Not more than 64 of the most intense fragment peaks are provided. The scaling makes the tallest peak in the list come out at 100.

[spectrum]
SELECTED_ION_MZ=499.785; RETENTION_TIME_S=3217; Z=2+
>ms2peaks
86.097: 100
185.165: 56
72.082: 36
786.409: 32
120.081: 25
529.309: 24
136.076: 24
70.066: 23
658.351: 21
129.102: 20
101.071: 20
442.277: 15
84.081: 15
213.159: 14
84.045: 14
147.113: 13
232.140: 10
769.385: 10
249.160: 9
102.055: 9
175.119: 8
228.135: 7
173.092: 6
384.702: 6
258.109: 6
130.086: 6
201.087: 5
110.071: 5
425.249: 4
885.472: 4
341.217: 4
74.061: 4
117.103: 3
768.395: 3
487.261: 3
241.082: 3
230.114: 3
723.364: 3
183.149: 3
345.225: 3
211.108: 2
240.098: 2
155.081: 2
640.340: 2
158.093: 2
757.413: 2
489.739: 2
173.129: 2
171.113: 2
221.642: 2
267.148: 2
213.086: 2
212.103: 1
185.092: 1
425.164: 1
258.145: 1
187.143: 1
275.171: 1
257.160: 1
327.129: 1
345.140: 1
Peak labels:
| m/z | ion |
|---|---|
| 70.066 | imm P |
| 72.082 | imm V |
| 84.045 | imm E-18 |
| 86.097 | imm L/I |
| 101.071 | imm Q |
| 102.055 | imm E |
| 158.093 | y1-17 |
| 171.113 | int(LG) |
| 175.119 | y1 |
| 185.092 | int(SP) |
| 185.165 | a2 |
| 213.159 | b2 |
| 221.642 | y4^2 |
| 228.135 | int(VQ) |
| 230.114 | int(QE-28) |
| 232.140 | y2 |
| 240.098 | int(QE-18) |
| 258.109 | int(QE) |
| 327.129 | int(QES-18) |
| 341.217 | b3 |
| 345.140 | int(QES) |
| 345.225 | y3 |
| 384.702 | y7-18^2 |
| 425.249 | y4-17 |
| 442.277 | y4 |
| 529.309 | y5 |
| 640.340 | y6-18 |
| 658.351 | y6 |
| 768.395 | y7-18 |
| 769.385 | y7-17 |
| 786.409 | y7 |
| 885.472 | y8 |
Top hit: IVQESPLGR
Match confidence: high, 99%
Modified residues: none
Molecular formula: C43H75N13O14
Calculated monoisotopic mass: 997.5556 Da
Matched intensity: 73%
Backbone bonds with an ion: 8 of 8
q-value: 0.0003
From protein: Ketoreductase domain-containing protein (LOC100809416, A0A0R4J5C5)
Location: 223-231
Observed mass: 997.555 Da
Residues whose order the peaks leave open: none

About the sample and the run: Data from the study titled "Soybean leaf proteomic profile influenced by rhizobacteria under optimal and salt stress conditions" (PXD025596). Source species: Glycine max. The protease used was trypsin. These spectra were measured on Q Exactive HF.